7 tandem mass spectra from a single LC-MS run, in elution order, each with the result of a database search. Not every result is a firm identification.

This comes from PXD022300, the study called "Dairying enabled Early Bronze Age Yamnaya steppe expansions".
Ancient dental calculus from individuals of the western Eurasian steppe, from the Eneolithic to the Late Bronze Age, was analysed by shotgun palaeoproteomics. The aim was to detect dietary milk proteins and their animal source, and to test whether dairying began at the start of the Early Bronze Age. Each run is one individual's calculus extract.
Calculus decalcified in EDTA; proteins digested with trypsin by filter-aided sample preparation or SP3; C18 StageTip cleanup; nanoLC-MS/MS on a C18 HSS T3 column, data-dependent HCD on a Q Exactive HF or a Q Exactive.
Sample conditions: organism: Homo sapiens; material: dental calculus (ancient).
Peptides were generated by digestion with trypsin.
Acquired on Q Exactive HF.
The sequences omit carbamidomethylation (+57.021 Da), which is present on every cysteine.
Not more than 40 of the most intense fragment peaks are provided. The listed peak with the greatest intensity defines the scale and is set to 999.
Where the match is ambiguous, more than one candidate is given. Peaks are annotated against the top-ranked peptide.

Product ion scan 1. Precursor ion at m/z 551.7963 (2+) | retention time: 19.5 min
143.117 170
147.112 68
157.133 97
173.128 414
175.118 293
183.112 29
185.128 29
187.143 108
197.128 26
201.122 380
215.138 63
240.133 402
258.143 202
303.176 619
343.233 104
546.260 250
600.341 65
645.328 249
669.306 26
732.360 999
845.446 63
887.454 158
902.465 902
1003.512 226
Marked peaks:
* 175.118 = y1
* 303.176 = y2
* 546.260 = y4
* 645.328 = y5
* 732.360 = y6
* 845.446 = y7
* 902.465 = y8
* 1003.512 = y9
* 201.122 = b2
* 258.143 = b3
* 183.112 = b2-18
* 240.133 = b3-18
* 173.128 = a2
Likeliest peptide: VTGLSVQDQR - 0.99
Explained intensity: 85%

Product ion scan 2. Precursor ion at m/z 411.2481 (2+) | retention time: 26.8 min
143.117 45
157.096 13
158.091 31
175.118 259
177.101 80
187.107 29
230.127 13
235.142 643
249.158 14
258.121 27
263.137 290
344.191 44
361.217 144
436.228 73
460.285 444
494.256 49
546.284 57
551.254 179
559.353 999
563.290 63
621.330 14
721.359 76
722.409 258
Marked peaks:
* 175.118 = y1
* 361.217 = y3
* 460.285 = y4
* 559.353 = y5
* 722.409 = y6
* 263.137 = b2
* 158.091 = y1-17
* 344.191 = b3-18
* 235.142 = a2
* 187.107 = internal VS
Likeliest peptide: VYVVSVR - 0.85
Explained intensity: 82%

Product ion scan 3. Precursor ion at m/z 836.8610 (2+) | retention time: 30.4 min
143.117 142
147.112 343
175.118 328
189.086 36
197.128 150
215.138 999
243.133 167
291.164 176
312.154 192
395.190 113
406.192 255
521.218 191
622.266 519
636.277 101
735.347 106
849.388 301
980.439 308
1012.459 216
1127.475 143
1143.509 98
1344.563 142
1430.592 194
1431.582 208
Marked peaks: none made
Likeliest peptide: no peptide assigned

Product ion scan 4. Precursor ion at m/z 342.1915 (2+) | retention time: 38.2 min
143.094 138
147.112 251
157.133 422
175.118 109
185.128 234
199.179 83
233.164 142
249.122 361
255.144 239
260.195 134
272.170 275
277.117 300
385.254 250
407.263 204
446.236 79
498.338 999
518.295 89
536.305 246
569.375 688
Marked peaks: none made
Likeliest peptide: not identified

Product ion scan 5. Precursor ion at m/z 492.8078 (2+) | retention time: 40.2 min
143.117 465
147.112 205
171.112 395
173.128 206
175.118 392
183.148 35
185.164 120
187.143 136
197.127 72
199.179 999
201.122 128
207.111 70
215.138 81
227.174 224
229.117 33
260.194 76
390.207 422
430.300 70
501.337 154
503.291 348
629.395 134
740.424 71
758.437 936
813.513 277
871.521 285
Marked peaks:
* 147.112 = y1
* 260.194 = y2
* 430.300 = y4
* 501.337 = y5
* 629.395 = y6
* 758.437 = y7
* 871.521 = y8
* 227.174 = b2
* 740.424 = y7-18
* 199.179 = a2
* 143.117 = internal GL-28
* 171.112 = internal GL
Likeliest peptide: LLEQAGLLK - 0.99
Explained intensity: 63%

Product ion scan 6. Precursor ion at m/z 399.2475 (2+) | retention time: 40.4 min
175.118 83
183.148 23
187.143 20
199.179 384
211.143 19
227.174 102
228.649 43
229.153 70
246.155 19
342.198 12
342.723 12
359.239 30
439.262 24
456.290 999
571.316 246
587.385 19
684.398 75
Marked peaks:
* 175.118 = y1
* 246.155 = y2
* 359.239 = y3
* 456.290 = y4
* 228.649 = y4(2+)
* 571.316 = y5
* 684.398 = y6
* 227.174 = b2
* 342.198 = b3
* 439.262 = y4-17
* 199.179 = a2
* 183.148 = internal PL-28
* 211.143 = internal PL
Likeliest peptide: LIDPLAR - 0.95
Explained intensity: 94%

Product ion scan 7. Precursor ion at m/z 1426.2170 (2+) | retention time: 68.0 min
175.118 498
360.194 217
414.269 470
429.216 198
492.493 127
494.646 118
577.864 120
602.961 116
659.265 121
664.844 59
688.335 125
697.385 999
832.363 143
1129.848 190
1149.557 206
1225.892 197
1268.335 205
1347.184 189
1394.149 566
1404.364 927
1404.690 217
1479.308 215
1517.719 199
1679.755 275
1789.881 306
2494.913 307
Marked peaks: none made
Likeliest peptide: unassigned